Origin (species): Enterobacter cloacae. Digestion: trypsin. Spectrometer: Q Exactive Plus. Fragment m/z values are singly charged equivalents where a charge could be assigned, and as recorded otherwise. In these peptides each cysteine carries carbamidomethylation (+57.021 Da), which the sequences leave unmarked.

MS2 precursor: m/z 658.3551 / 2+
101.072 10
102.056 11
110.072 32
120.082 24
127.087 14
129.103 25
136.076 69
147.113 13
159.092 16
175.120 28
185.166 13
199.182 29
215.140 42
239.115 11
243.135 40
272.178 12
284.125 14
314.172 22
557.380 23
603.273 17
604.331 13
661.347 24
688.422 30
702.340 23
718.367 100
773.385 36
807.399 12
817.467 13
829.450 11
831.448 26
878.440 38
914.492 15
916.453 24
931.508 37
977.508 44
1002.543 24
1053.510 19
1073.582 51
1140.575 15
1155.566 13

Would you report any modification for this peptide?
No reportable modification.

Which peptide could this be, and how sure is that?
* LEAANEMGLVLR (confidence 99%)

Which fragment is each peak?
y1 (175.120), y5 (557.380), y6 (688.422), y7 (817.467), y8 (931.508), y9 (1002.543), y10 (1073.582), b2 (243.135), b3 (314.172), a2 (215.140), imm. E (102.056)

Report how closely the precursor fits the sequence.
The calculated m/z comes out at 658.3556, for an error of -0.7 ppm.